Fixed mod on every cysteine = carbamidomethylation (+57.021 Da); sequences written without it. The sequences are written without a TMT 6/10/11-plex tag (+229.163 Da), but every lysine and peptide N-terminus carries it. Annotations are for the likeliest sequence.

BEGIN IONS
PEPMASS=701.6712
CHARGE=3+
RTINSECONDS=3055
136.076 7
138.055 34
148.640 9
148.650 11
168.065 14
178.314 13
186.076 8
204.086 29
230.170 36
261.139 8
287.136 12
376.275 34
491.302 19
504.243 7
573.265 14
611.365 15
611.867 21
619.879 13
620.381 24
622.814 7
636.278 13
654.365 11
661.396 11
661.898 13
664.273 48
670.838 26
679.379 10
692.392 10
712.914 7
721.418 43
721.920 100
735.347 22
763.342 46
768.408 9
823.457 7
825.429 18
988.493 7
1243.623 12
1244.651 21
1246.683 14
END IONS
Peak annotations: 376.275 = y(1) +K | 491.302 = y(2) +D | 654.365 = y(3) +Y | 768.408 = y(4) +N | 825.429 = y(5) +G | 988.493 = y(6) +Y | 1243.623 = y(9) +PGT | 670.838 = y(10)++ +P | 504.243 = b(2) +CN | 664.273 = b(3) +C | 763.342 = b(4) +V | 636.278 = a(3) | 735.347 = a(4) | 573.265 = int(PPGTYG) | 136.076 = imm. Y | 230.170 = cleaved tag
What it could be:
1. CNCVPPGTYGNYDK, secure
PTMs: only the fixed ones; Theoretical neutral mass: 2101.9967 Da; Share of listed intensity explained: 42%; Bond coverage: 10 of 13; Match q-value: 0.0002

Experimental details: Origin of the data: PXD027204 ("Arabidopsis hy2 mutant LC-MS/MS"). Sample: Arabidopsis thaliana. Experimental condition: strain: Col-4; material: seedlings; genotype: wild type; medium: half-strength Murashige and Skoog, 1% sucrose, agar; fraction: 5. Enzyme used for proteolysis: trypsin. Instrument and fragmentation method: Orbitrap Fusion Lumos, HCD.